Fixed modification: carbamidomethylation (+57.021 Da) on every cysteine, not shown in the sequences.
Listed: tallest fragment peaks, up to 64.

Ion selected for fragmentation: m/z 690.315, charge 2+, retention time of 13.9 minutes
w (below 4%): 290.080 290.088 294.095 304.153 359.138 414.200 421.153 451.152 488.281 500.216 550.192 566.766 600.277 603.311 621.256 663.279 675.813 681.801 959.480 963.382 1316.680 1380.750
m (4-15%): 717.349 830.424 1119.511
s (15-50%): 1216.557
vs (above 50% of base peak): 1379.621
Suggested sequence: YPCEINDALER, probability 0.99
Modifications: only the fixed ones
Molecular formula: C58H90N16O21S
Calculated monoisotopic mass: 1378.6187 Da
Share of listed intensity explained: 93%
Bond coverage: 8 of 10
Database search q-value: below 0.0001
Residues the ladder does not order: L9-R11
Matched peaks: {"CE internal": 290.08, "INDA internal": 414.20, "b(3)": 421.15, "y(4)": 488.28, "PCEI internal": 500.22, "b(4)": 550.19, "y(10)-17^2": 600.28, "y(5)": 603.31, "b(5)": 663.28, "parent-17^2": 681.80, "y(6)": 717.35, "y(7)": 830.42, "y(8)": 959.48, "b(8)": 963.38, "y(9)": 1119.51, "y(10)": 1216.56, "parent": 1379.62}

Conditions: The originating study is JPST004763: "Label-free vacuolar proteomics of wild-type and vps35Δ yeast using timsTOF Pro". Sample: Saccharomyces cerevisiae. Sample conditions: strain: BY4741; material: isolated vacuoles; genotype: vps35 deletion; time: stationary phase. Digested with trypsin. Instrument for these spectra: timsTOF Pro.